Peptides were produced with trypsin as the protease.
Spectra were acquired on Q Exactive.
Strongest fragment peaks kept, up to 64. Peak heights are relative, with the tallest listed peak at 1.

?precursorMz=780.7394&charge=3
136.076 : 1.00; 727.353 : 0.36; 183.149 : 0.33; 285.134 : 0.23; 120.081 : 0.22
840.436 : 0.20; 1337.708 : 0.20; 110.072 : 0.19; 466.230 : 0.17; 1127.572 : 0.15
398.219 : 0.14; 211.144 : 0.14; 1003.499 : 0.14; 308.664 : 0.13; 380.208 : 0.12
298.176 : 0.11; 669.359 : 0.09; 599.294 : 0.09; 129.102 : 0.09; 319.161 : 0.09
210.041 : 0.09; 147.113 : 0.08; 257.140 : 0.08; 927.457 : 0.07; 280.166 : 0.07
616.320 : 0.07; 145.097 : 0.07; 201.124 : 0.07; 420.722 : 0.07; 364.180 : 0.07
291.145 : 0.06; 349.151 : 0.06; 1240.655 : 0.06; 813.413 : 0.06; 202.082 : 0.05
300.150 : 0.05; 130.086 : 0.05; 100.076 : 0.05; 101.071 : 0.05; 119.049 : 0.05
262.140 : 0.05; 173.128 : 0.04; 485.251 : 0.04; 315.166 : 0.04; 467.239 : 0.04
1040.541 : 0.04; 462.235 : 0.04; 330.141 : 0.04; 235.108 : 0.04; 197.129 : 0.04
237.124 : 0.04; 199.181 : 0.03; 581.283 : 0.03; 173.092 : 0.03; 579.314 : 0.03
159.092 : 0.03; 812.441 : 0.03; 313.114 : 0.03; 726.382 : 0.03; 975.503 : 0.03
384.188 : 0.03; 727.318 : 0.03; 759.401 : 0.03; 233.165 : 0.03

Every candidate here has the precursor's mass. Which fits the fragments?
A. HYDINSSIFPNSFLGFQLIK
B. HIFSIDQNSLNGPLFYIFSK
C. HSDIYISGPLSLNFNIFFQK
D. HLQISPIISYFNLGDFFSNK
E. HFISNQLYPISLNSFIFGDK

Option: E; peptide: HFISNQLYPISLNSFIFGDK.

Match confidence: very strong, 99%
Labelled peaks:
imm. Y	136.076
b6	727.353
PI-CO internal	183.149
b2	285.134
imm. F	120.081
b7	840.436
y12	1337.708
imm. H	110.072
y4	466.230
y10	1127.572
b3	398.219
PI internal	211.144
b8	1003.499
b3-H2O	380.208
PIS internal	298.176
y12 2+	669.359
b5	599.294
y1-H2O	129.102
y3	319.161
y1	147.113
a2	257.140
y8	927.457
PIS-H2O internal	280.166
IS internal	201.124
b7 2+	420.722
b6 2+	364.180
b5-H2O 2+	291.145
NSF internal	349.151
y11	1240.655
y7	813.413
SN internal	202.082
b5 2+	300.150
y1-NH3	130.086
imm. Q	101.071
y2	262.140
IS-CO internal	173.128
b4	485.251
ISN internal	315.166
b4-H2O	467.239
y9	1040.541
FISN internal	462.235
SNQ internal	330.141
SF internal	235.108
b5-H2O	581.283
y5	579.314
a7	812.441
y6	726.382
a8	975.503